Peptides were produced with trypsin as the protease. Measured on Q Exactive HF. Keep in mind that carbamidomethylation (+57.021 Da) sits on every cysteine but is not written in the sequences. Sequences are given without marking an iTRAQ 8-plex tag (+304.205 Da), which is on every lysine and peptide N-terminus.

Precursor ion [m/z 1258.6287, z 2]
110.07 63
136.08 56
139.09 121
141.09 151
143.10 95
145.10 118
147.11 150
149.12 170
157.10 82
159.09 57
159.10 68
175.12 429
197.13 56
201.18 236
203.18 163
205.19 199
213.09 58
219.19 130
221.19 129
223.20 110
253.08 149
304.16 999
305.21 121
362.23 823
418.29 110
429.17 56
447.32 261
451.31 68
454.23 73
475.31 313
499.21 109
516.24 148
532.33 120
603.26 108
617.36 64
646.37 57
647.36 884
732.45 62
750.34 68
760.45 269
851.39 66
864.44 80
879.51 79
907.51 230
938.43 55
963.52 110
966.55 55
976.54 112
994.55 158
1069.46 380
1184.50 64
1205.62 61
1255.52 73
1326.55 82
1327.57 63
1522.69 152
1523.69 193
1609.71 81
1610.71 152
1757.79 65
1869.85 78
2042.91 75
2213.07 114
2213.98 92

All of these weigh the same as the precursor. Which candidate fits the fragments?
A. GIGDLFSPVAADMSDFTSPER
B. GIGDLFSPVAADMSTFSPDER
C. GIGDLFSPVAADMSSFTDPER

Choice B, GIGDLFSPVAADMSTFSPDER. Match counts for b and y ions: 19 for A, 22 for B and 20 for C.

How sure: 90%
Labelled peaks: 175.12 is y1, 304.16 is y2, 516.24 is y4, 603.26 is y5, 750.34 is y6, 851.39 is y7, 938.43 is y8, 1069.46 is y9, 1184.50 is y10, 1255.52 is y11, 1326.55 is y12, 1522.69 is y14, 1609.71 is y15, 1869.85 is y17, 362.23 is b1, 475.31 is b2, 532.33 is b3, 647.36 is b4, 760.45 is b5, 907.51 is b6, 994.55 is b7, 2213.07 is b19, 499.21 is y4-NH3, 976.54 is b7-H2O, 447.32 is a2, 966.55 is a7, 197.13 is int PV, 213.09 is int PD, 454.23 is int PVAAD, 1523.69 is y14 iso1, 1610.71 is y15 iso1